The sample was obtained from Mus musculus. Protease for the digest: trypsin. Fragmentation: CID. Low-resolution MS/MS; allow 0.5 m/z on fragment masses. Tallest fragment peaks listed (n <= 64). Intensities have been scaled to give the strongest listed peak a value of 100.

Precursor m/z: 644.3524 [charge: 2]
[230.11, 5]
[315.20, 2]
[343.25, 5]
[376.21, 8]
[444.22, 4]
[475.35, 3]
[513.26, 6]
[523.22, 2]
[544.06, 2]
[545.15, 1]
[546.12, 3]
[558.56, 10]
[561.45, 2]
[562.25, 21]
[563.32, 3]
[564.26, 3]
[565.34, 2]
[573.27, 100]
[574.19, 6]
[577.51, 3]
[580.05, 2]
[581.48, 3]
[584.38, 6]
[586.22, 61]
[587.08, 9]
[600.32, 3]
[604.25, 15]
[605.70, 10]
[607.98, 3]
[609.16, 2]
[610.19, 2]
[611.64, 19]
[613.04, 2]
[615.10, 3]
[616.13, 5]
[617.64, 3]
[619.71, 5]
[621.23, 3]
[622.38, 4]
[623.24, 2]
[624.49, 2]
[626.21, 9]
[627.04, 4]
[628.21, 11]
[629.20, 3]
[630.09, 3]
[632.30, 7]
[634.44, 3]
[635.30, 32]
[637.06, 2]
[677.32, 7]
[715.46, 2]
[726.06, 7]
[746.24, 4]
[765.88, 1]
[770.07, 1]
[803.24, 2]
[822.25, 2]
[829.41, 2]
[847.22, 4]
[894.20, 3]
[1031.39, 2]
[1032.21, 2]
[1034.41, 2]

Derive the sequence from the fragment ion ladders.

Converting the precursor at m/z 644.3524 (2+) to neutral mass gives 1286.690 Da.

Reading the y ions from the C-terminus, with water plus a proton (19.018) as the start:
y1 376.21: +357.19 = K(+229.16)
y2 475.35: +99.14 = V
y3 562.25: +86.90 = S
y4 677.32: +115.07 = D
Whole peptide (MH+) minus the last y ion: 610.38 = a gap, not read here

The b-ion series, read from the N-terminus, with a start of 1.007 (one proton):
b1 343.25: +342.24 = L/I with the terminal +229.16
b2 444.22: +100.97 = T

Given the precursor mass, the b ion at 444.22 and the y ion at 677.32 break bonds that are 167.16 apart: a gap, not read here

What the steps support is [TMT6plex]-LT<gap 167.16>DSVK[TMT6plex]; they leave the rest open. L stands for leucine or isoleucine, which have the same mass.

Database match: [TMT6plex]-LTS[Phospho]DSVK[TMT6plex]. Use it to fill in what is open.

S[Phospho] weighs 166.998, for the gap of 167.16.
Peptide mass: 1286.689 Da (calculated).

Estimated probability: 98%
Peak annotations: 635.30 = precursor-H2O++ | 562.25 = y3+ | 628.21 = b4-H3PO4+ | 376.21 = y1+ | 677.32 = y4+ | 513.26 = b3-H3PO4+ | 343.25 = b1+ | 746.24 = y5-H3PO4+ | 444.22 = b2+ | 563.32 = y3+ iso1 | 629.20 = b4-H3PO4+ iso1 | 475.35 = y2+ | 315.20 = a1+ | 715.46 = b5-H3PO4+